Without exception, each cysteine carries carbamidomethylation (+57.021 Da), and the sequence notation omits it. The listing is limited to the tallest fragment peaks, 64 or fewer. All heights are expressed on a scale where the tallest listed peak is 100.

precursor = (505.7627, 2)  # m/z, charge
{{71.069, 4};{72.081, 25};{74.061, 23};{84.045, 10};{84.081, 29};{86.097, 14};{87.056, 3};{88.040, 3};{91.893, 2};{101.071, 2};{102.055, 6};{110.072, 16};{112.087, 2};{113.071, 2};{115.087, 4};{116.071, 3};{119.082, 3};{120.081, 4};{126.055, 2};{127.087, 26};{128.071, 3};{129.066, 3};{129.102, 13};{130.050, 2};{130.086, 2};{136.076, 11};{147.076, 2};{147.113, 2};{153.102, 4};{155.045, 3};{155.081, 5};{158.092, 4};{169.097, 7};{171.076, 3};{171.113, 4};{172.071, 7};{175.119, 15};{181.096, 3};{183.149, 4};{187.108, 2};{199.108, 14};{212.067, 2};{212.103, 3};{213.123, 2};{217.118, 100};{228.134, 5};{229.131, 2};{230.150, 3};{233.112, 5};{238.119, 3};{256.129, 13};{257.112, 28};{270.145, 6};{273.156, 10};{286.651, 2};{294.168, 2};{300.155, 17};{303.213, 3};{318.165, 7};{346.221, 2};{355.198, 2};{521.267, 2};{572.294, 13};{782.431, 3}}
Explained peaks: y1 +R 175.119, y4 +PYH 572.294, y4^2 286.651, y6 +PL 782.431, b2 +NG 172.071, y1-17 158.092, y2-18 294.168, b2-17 155.045, b3-17 212.067, a1 87.056, Imm-L/I 86.097, Imm-H 110.072, Imm-R-17 112.087, Imm-Y 136.076
Interpretation: NGGPLPYHR (confidence 98%)
Chemical formula: C45H67N15O12
Monoisotopic mass: 1009.5094 Da
Precursor error: +1.5 ppm
Intensity explained: 18%
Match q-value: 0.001
Order not shown by the fragments: N1-G2, P4-L5, P6-H8

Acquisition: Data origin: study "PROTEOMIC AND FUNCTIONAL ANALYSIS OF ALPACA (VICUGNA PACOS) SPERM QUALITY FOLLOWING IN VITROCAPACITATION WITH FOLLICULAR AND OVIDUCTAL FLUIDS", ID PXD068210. Sample from Vicugna pacos. The study asks how follicular fluid and oviductal fluid from the peri-ovulatory female tract shape alpaca sperm capacitation. Pooled sperm were incubated in Fert-TALP alone or with 20% follicular or oviductal fluid, and sperm function and proteomes were compared. The fluids themselves were also profiled. The runs here are duplicate injections of pooled follicular fluid. The sample: material: follicular fluid; time: preovulatory (7-9 mm follicles). Peptides were generated by digestion with trypsin. Spectra from Q Exactive, fragmentation method HCD.